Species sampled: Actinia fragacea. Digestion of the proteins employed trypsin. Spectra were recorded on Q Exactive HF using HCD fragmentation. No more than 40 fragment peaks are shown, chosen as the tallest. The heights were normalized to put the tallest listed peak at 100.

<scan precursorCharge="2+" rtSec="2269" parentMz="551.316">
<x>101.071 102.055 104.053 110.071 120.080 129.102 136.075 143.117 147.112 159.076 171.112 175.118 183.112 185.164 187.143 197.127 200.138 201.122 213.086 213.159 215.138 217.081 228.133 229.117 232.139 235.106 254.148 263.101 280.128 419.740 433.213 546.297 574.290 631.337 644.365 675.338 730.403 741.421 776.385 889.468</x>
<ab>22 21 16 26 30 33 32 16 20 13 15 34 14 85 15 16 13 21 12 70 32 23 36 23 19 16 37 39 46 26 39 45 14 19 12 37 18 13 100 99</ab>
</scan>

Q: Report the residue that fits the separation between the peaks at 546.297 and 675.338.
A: Observed difference: 129.041. Matching residue: glutamate (E). Residue mass: 129.043.

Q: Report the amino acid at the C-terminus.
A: R (arginine).

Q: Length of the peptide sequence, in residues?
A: It contains 10 residues.

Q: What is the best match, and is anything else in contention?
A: LVITELGSNR [very strong]

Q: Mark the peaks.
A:
- 175.118: y1
- 433.213: y4
- 546.297: y5
- 675.338: y6
- 776.385: y7
- 889.468: y8
- 213.159: b2
- 185.164: a2
- 143.117: int. LG-CO
- 171.112: int. LG
- 187.143: int. IT-CO
- 197.127: int. IT-H2O
- 215.138: int. IT
- 102.055: E immonium

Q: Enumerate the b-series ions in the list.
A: b2.

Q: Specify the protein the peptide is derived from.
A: Inositol-1-monophosphatase (LOC116296610, A0A6P8I709, Actinia tenebrosa), residues 158 to 167.